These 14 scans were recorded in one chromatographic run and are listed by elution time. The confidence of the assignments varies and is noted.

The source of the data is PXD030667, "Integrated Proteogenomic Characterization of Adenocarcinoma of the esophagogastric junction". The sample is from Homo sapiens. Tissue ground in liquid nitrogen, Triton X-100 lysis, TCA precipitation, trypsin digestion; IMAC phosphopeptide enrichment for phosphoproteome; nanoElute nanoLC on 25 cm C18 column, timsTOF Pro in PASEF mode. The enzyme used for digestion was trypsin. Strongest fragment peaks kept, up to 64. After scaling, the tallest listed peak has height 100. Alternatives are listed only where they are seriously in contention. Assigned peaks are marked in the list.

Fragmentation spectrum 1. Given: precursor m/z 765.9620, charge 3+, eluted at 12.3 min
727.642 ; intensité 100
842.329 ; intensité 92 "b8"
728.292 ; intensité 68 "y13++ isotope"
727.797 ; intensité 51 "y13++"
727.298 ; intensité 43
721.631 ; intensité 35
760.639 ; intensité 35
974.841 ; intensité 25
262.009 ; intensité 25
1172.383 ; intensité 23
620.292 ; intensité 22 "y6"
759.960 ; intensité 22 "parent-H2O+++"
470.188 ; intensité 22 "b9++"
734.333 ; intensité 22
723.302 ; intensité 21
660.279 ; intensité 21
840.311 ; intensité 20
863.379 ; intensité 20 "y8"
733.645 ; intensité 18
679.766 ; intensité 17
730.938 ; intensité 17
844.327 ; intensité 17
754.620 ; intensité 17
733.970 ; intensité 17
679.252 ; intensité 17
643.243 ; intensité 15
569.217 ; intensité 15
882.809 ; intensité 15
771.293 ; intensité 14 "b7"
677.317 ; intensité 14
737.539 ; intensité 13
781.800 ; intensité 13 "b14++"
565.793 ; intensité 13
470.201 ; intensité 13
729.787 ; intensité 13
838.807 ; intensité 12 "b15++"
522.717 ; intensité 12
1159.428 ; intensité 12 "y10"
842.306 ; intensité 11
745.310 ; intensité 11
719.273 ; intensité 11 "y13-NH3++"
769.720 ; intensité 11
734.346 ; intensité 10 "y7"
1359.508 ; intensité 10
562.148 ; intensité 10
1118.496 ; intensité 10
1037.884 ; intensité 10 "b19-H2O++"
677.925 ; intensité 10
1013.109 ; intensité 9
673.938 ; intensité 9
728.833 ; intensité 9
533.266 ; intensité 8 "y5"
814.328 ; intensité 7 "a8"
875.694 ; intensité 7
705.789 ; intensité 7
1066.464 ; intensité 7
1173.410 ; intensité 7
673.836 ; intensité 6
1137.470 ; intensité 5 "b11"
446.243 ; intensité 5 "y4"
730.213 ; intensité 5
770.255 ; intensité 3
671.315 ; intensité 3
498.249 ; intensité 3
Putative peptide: SSTDNHEAPPTS[Phospho]EENSSNQGK - fairly high, 90%
Formula: C86H135N28O44P
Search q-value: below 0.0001

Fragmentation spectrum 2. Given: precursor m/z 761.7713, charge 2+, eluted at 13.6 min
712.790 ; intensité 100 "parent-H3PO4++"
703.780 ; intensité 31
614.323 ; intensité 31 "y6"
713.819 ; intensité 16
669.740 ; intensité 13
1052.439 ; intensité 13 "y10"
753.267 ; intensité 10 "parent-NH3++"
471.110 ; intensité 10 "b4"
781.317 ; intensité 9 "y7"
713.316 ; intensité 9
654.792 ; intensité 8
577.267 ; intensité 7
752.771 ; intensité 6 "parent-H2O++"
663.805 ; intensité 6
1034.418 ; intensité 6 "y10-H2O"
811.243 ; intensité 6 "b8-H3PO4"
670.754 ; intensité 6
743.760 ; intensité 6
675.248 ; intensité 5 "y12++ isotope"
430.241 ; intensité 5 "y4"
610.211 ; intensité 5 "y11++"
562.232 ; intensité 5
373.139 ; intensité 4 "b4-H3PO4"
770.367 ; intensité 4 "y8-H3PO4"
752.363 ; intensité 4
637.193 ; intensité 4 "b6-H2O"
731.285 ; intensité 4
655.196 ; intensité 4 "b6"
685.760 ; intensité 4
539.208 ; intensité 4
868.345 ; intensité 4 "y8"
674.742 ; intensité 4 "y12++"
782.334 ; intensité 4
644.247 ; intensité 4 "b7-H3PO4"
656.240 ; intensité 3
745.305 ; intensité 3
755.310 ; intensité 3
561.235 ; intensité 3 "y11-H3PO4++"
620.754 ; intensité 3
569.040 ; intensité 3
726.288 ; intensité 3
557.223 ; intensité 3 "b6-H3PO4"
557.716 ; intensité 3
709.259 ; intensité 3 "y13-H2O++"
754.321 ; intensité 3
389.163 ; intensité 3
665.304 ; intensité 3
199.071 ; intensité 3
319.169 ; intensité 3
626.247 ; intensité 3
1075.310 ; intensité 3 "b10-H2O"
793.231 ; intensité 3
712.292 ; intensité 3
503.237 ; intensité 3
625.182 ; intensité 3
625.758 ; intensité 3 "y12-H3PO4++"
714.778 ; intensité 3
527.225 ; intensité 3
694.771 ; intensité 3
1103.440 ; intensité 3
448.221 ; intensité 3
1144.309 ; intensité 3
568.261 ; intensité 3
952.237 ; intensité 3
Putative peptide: SSES[Phospho]PSSS[Phospho]PSSPAR - high, 98%
Formula: C53H89N17O31P2
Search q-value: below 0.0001

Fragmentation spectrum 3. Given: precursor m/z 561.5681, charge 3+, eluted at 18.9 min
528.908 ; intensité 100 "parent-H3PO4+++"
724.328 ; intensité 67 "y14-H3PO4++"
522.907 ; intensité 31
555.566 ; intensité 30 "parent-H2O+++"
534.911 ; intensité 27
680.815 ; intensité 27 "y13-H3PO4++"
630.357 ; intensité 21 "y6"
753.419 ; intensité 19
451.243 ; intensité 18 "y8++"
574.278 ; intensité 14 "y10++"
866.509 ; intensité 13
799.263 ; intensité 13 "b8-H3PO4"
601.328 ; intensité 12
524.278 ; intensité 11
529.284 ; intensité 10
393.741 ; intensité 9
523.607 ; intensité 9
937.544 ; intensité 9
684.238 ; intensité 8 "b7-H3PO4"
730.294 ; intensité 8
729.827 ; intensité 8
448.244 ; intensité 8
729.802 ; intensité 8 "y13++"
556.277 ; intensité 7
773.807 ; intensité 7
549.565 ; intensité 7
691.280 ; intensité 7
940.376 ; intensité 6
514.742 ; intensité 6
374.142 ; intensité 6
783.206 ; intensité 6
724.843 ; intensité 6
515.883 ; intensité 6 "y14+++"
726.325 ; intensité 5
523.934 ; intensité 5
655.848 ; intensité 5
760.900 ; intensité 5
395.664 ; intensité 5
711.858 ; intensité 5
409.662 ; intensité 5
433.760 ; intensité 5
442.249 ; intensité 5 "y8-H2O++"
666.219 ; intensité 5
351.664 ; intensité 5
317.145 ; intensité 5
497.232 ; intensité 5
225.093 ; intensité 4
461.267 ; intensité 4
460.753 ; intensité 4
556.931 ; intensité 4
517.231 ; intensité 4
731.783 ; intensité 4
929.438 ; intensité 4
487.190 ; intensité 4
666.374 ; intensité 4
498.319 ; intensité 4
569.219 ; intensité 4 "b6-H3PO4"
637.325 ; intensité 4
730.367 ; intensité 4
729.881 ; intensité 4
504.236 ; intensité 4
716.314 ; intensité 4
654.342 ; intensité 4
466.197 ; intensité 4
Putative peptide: HSSGS[Phospho]MDDRPSLSAR - low, 50%; or HSS[Phospho]GSMDDRPSLSAR - low, 50%
Localization is not certain.

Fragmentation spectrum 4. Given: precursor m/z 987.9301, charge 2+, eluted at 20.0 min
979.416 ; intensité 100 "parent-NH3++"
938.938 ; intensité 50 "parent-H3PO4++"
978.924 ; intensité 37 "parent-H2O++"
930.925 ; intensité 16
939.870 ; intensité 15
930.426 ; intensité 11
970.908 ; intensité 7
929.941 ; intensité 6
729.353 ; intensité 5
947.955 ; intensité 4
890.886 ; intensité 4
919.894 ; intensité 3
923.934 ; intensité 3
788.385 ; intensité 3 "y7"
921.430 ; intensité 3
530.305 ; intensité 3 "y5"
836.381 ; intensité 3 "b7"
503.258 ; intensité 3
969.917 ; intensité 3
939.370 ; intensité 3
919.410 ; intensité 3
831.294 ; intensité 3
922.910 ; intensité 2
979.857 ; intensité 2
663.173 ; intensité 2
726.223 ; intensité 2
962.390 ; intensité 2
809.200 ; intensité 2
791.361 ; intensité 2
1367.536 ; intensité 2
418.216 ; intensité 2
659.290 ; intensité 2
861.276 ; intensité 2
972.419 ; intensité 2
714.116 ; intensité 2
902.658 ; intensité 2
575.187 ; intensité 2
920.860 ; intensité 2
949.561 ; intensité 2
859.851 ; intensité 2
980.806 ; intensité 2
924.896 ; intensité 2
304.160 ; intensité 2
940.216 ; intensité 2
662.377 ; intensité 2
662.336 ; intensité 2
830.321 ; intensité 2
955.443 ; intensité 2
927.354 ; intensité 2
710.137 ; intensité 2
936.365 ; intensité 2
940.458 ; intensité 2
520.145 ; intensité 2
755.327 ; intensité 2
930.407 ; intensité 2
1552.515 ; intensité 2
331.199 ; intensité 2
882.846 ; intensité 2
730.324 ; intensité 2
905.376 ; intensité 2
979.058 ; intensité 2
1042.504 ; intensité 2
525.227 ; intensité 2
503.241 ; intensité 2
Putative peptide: QTEGTYRPSS[Phospho]EEQVGAR - very low, 30%; or QTEGTYRPS[Phospho]SEEQVGAR - very low, 25%; or other - low, 45%
Localization is not certain.

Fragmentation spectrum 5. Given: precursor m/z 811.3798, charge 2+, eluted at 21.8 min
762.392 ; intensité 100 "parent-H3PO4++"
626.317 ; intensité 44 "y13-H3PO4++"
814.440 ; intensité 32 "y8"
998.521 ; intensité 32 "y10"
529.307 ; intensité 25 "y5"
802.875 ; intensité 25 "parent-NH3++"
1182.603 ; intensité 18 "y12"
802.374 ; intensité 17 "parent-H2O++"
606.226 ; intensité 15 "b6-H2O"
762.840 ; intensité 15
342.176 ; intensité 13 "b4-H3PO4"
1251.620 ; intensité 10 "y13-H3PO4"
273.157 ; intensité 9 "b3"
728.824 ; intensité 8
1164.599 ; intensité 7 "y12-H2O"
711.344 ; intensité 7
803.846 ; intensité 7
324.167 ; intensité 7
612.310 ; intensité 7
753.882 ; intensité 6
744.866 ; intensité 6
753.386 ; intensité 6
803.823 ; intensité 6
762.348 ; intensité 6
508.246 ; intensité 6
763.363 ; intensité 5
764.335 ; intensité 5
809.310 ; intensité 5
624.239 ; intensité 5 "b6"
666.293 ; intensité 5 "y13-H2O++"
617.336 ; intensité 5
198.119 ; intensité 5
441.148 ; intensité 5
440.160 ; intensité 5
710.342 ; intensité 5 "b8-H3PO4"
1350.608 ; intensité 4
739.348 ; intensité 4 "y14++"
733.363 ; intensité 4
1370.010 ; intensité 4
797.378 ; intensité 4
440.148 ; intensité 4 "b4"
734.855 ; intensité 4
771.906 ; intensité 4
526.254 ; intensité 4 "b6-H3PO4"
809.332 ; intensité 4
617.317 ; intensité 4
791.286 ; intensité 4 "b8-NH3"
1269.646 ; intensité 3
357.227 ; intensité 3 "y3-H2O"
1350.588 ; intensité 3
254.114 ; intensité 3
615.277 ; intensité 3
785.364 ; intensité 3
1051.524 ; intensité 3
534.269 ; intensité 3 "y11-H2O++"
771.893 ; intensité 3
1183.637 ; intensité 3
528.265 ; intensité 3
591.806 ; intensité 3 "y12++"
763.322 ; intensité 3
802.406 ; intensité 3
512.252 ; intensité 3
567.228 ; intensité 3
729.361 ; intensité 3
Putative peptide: SGKS[Phospho]PSPSPTSPGSLR - fairly high, 90%
Formula: C64H109N20O27P

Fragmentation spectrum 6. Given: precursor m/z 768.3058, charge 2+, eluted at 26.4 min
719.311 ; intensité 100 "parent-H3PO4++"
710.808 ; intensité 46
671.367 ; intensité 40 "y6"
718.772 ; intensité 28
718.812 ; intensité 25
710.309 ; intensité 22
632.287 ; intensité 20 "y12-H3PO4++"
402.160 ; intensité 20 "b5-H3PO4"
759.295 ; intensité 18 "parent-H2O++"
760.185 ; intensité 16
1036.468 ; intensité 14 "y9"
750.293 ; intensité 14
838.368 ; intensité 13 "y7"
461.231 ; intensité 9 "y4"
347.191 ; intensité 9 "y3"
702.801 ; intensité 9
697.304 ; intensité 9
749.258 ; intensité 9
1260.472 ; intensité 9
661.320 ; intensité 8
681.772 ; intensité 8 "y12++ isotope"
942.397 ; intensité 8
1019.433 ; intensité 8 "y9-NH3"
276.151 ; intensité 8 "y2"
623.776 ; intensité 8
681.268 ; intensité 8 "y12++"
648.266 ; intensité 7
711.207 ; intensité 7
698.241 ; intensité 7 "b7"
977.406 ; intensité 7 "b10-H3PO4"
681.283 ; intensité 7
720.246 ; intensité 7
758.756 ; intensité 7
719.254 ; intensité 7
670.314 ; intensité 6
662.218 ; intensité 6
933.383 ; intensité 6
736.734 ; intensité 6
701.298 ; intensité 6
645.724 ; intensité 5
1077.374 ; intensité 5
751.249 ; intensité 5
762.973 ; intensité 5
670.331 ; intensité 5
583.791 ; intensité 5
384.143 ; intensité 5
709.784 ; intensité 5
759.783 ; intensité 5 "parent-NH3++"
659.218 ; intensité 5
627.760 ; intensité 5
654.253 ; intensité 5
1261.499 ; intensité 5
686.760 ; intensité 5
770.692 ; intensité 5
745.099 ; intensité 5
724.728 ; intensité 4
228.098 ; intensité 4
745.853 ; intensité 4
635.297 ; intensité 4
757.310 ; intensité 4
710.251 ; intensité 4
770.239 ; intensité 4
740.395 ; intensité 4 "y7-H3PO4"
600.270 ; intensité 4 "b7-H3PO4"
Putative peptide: SSTGS[Phospho]PTS[Phospho]PLNAEK - fairly high, 95%
Formula: C56H96N16O30P2

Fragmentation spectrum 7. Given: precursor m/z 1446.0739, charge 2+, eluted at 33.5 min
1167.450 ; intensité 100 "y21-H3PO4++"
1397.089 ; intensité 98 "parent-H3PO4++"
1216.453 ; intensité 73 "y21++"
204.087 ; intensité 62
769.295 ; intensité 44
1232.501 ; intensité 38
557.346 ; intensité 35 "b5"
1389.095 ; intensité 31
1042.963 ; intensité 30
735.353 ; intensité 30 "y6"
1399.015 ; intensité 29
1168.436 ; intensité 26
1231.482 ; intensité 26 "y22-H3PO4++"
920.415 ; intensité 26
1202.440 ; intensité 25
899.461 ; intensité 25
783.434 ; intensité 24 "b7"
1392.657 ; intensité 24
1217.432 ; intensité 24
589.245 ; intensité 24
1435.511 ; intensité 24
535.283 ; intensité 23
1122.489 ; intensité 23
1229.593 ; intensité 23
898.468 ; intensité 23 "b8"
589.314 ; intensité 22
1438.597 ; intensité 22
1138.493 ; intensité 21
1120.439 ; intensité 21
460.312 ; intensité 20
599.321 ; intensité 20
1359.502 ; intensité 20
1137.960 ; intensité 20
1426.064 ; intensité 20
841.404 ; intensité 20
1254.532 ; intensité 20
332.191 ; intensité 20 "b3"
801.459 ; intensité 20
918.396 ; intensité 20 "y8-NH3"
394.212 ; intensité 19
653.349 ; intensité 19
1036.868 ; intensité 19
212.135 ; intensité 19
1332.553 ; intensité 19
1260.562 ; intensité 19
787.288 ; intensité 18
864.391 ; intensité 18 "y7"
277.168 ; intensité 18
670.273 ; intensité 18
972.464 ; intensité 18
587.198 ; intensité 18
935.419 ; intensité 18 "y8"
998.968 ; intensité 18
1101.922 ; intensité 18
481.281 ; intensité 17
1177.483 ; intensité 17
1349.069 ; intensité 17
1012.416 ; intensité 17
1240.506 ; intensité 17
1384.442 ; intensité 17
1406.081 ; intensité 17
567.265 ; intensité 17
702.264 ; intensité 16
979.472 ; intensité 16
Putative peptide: ALFKPPEDSQDDES[Phospho]DSDAEEEQTTK - very low, 30%; or ALFKPPEDSQDDESDS[Phospho]DAEEEQTTK - very low, 30%; or ALFKPPEDS[Phospho]QDDESDSDAEEEQTTK - very low, 30%
Localization is not certain.

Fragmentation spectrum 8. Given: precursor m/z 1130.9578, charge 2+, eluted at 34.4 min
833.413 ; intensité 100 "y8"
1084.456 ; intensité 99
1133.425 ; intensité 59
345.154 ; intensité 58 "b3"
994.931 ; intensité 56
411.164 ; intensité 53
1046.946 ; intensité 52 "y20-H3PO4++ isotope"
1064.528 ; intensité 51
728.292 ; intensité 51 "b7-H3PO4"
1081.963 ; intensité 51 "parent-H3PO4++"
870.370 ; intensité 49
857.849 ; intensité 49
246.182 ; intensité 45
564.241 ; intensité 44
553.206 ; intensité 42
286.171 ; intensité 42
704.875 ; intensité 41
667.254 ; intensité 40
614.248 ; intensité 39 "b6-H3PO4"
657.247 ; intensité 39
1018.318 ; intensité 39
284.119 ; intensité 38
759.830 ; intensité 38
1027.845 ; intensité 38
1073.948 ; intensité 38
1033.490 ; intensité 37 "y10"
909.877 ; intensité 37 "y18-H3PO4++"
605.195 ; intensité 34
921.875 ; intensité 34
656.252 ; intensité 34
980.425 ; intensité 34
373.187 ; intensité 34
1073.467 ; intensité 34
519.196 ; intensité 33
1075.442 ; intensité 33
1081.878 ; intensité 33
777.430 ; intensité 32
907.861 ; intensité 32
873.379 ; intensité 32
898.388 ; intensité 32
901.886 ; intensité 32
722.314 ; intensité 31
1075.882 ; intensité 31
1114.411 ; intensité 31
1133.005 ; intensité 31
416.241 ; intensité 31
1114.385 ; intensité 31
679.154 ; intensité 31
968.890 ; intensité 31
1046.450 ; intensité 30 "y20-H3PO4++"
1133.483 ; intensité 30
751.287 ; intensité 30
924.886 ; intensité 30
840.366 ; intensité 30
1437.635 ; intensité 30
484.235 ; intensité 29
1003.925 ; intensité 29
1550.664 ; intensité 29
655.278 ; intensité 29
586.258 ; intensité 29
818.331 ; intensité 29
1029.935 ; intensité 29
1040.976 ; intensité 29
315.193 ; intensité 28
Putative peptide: ASWAS[Phospho]ENGETDAEGTQMTPAK - medium, 75%; or ASWASENGET[Phospho]DAEGTQMTPAK - very low, 10%
Localization is not certain.

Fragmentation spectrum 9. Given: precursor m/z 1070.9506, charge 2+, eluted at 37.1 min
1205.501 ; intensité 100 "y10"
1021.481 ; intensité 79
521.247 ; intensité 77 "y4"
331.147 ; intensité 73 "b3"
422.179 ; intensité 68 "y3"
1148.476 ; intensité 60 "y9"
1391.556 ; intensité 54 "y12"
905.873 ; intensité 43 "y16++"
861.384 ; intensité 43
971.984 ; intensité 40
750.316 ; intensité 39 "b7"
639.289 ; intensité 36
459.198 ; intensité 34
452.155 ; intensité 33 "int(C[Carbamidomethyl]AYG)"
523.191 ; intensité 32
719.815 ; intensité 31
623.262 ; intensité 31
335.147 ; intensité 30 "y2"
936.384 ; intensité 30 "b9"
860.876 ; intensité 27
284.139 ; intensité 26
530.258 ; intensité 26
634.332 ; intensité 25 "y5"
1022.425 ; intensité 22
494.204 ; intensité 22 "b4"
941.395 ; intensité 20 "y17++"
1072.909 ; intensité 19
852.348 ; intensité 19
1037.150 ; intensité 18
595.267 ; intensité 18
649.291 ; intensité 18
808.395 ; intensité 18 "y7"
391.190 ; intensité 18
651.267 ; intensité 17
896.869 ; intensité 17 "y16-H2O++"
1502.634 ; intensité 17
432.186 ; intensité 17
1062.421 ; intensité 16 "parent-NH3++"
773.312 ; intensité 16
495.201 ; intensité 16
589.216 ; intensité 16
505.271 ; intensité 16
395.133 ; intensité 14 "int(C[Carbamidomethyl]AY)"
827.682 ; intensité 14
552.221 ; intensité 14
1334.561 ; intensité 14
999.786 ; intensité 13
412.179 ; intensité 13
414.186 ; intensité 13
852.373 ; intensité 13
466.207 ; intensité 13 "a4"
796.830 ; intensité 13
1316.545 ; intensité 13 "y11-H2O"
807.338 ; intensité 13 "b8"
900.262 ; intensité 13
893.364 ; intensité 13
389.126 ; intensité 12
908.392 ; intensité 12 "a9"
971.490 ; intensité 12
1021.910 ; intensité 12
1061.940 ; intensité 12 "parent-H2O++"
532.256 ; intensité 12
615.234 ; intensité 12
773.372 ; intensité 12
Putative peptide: VC[Carbamidomethyl]AYGAQGEGPY[Phospho]SSLVSC[Carbamidomethyl]R - high, 98%
Formula: C86H134N25O33PS2
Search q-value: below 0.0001

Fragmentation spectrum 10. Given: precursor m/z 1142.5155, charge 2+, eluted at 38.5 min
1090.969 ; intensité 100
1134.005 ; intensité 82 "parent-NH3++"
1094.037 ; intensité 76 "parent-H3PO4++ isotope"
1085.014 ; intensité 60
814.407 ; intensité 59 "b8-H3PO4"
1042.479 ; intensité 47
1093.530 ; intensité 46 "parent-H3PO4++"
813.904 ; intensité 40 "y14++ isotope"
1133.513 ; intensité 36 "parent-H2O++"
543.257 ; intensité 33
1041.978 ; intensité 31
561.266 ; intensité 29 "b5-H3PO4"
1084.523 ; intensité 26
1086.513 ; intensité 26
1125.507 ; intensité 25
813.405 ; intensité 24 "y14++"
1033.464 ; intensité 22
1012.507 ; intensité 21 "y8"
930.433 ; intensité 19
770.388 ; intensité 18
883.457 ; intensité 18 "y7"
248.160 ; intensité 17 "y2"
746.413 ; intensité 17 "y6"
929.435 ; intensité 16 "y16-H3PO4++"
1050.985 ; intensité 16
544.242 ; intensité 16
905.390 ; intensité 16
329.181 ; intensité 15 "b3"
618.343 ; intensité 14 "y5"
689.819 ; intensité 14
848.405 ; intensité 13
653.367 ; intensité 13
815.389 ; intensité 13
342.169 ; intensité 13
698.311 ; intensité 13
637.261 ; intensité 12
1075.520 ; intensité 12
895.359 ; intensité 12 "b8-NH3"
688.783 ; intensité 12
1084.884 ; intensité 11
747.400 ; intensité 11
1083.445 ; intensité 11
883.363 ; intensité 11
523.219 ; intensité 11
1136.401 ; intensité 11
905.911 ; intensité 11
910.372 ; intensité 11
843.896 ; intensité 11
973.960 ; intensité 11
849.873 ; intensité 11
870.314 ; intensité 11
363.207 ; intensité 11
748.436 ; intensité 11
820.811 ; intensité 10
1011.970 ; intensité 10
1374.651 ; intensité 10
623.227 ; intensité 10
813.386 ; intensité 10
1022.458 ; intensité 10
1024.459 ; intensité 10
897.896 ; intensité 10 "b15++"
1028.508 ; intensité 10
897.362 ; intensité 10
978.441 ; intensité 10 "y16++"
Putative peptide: QISYS[Phospho]PGVC[Carbamidomethyl]SIEHQQEITK - fairly high, 95%
Formula: C94H151N26O36PS

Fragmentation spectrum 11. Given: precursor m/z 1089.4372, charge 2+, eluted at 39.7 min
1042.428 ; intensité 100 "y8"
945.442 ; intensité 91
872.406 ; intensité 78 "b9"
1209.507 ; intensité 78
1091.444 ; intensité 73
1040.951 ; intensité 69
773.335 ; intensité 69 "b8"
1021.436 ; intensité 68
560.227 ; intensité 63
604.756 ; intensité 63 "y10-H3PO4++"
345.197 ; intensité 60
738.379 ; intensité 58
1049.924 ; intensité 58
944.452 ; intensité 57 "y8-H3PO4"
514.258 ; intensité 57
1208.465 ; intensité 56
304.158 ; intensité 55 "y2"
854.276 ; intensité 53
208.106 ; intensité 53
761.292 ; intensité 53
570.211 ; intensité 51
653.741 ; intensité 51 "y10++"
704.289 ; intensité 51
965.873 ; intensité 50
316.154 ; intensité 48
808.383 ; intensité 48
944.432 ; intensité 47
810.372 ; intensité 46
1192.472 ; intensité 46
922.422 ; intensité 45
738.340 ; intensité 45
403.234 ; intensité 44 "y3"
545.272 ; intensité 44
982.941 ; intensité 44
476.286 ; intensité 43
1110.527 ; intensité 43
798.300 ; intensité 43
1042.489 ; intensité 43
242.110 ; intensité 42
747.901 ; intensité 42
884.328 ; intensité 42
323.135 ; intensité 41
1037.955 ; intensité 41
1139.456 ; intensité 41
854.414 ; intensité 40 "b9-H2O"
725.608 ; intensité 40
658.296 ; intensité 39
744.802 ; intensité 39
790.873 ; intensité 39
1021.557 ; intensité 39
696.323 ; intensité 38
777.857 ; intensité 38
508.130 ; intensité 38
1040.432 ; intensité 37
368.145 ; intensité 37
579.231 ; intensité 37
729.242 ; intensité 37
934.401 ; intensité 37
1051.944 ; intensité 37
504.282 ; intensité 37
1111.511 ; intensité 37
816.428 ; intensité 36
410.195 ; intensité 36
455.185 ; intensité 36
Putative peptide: NVSAGTQDVPS[Phospho]PPS[Phospho]DYVER - medium, 80%; or NVSAGTQDVPS[Phospho]PPSDY[Phospho]VER - very low, 10%
Localization is not certain.

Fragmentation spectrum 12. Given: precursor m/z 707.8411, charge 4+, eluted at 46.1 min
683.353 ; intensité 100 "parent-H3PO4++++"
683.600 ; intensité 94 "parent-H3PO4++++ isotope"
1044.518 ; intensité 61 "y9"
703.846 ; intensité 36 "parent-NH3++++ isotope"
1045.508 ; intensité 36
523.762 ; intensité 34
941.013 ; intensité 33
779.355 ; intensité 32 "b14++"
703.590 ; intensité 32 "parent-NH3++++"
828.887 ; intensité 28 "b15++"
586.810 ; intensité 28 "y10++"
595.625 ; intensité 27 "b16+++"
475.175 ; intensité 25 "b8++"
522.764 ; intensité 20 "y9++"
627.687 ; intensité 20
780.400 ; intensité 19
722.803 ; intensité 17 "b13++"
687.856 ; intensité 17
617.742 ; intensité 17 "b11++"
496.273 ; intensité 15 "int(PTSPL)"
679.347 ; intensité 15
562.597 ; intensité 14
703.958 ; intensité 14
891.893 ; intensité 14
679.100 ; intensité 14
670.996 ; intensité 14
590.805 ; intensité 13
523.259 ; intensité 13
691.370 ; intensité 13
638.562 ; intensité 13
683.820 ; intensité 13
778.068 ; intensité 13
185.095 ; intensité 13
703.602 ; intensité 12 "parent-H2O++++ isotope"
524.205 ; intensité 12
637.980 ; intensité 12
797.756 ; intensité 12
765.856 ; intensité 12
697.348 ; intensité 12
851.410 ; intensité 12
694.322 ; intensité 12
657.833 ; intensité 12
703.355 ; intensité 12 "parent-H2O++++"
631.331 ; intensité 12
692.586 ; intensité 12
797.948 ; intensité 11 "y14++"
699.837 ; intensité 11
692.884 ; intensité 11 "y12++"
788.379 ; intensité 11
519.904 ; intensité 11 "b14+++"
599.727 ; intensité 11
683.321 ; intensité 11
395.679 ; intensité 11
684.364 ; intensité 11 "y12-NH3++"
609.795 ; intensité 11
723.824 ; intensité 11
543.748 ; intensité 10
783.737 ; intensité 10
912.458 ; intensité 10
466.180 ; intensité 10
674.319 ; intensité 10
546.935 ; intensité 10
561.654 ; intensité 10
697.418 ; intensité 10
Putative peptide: RTGS[Phospho]DHTNPTSPLLVKPSDLLEENK - very low, 35%; or RTGSDHT[Phospho]NPTSPLLVKPSDLLEENK - very low, 30%; or RT[Phospho]GSDHTNPTSPLLVKPSDLLEENK - very low, 15%; or RTGSDHTNPTS[Phospho]PLLVKPSDLLEENK - very low, 10%
Localization is not certain.

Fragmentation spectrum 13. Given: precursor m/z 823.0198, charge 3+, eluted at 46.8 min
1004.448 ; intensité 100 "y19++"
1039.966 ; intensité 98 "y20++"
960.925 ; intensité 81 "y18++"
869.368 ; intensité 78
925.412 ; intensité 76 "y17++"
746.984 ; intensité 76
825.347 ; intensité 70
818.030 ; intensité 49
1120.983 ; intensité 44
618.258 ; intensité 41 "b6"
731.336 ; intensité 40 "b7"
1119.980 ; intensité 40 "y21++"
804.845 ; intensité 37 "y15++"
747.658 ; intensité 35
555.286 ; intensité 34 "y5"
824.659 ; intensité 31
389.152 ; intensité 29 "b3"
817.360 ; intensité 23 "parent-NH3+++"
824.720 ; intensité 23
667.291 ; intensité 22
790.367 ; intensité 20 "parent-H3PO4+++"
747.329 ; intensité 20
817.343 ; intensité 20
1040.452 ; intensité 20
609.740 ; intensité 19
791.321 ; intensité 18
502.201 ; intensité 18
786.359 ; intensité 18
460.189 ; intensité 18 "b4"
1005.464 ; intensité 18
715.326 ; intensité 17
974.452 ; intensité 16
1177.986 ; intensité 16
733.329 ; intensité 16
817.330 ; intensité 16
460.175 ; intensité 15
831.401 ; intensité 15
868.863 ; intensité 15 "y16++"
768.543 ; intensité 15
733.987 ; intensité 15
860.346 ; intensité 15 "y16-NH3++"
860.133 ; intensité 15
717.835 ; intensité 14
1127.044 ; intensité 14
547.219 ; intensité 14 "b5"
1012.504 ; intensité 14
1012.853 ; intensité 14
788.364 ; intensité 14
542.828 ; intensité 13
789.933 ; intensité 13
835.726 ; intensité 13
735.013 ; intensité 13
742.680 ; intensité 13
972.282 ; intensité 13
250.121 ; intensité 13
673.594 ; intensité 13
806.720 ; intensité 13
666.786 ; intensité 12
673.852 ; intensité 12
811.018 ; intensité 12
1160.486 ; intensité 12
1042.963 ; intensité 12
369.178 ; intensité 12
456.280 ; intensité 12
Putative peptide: LDC[Carbamidomethyl]ASAIQNY[Phospho]LSGTHGGSPGPER - fairly high, 85%; or other - very low, 15%
Formula: C99H156N31O39PS

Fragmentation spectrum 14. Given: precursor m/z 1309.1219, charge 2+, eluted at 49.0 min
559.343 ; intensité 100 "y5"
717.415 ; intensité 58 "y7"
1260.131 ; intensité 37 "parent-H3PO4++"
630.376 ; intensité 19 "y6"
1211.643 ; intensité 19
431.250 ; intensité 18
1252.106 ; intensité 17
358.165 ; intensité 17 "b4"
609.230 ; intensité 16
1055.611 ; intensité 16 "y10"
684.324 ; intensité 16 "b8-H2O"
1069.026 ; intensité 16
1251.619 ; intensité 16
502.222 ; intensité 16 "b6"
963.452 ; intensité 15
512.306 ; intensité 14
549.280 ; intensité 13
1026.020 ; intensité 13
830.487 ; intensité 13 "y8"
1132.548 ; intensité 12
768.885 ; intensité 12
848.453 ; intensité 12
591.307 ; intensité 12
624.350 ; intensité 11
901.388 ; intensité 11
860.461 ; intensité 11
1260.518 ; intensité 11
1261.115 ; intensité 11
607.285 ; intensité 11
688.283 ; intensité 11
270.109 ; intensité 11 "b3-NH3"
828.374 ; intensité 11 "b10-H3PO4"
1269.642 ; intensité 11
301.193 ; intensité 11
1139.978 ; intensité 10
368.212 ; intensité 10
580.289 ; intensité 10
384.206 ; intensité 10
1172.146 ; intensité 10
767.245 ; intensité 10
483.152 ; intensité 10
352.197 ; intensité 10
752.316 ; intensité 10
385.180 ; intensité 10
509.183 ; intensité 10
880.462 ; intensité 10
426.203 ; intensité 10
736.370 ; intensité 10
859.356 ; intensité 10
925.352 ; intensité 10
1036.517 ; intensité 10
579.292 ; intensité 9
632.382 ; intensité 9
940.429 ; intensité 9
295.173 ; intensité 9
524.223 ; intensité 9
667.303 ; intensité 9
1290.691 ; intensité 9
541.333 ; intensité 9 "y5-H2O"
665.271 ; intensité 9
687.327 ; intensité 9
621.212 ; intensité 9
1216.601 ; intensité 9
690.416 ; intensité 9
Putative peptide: TGQAGSLSGS[Phospho]PKPFS[Phospho]PQLSAPITTK - low, 60%; or TGQAGSLS[Phospho]GSPKPFS[Phospho]PQLSAPITTK - very low, 25%; or other - very low, 15%
Localization is not certain.